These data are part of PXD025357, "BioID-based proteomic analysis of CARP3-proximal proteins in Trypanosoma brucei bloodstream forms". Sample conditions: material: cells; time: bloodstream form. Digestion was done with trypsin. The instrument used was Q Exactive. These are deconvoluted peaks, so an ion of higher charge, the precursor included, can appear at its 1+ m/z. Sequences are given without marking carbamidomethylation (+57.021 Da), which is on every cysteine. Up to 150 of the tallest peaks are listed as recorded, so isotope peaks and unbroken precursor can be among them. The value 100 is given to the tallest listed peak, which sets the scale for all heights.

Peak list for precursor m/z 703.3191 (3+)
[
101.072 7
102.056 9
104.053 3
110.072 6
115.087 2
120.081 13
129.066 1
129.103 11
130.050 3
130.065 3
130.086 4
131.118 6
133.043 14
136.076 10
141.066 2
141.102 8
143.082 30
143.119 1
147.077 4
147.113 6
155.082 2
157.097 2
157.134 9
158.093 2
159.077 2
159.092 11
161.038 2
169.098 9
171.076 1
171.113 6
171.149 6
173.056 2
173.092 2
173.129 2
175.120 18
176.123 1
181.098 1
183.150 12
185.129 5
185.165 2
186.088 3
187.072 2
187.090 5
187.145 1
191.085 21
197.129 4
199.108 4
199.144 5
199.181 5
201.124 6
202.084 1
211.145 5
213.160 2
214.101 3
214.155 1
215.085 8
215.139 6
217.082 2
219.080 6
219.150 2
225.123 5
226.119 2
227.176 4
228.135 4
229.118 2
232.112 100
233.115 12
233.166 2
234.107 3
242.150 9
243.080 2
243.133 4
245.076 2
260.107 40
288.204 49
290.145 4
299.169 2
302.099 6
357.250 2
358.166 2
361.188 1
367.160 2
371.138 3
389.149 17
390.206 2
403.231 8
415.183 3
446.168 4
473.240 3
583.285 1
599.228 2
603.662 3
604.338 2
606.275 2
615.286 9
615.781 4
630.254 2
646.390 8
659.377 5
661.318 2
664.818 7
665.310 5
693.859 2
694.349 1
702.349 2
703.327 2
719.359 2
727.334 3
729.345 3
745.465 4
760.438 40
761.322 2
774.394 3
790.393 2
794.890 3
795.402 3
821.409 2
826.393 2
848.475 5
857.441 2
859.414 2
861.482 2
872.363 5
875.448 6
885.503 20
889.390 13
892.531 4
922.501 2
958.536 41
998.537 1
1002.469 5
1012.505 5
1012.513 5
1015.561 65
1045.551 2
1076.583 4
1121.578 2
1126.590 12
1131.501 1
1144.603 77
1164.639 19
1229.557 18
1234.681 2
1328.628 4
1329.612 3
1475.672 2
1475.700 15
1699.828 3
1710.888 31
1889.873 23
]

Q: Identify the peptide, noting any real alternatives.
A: SMGDELFVGCHTDEEIIR, 0.99

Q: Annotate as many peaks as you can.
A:
- 288.204: y2+
- 1889.873: y16+
- 191.085: a2+
- 1229.557: y10+
- 175.120: y1+
- 1475.700: y12+
- 133.043: C(cam) immonium
- 120.081: F immonium
- 615.286: y10++
- 102.056: E immonium
- 664.818: y11++
- 302.099: int(GDE)
- 875.448: y7+
- 110.072: H immonium
- 219.080: b2+
- 659.377: y5+
- 1012.505: y8+
- 1328.628: y11+
- 774.394: y6+
- 104.053: M immonium
- 794.890: y13++
- 729.345: y12-H2O++
- 415.183: int(GDEL)
- 1699.828: y14-H2O+
- 857.441: y7-H2O+
- 390.206: int(ELF)
- 606.275: y10-H2O++
- 158.093: y1-NH3+
- 859.414: y14++
- 176.123: y1+ isotope

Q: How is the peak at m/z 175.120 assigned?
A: m/z 175.120: y1+, the last residue (R), charge 1+.

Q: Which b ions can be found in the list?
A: b2.

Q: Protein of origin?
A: Ethanolamine-phosphate cytidylyltransferase (Tb11.01.5730, Q382C3), residues 59 to 76.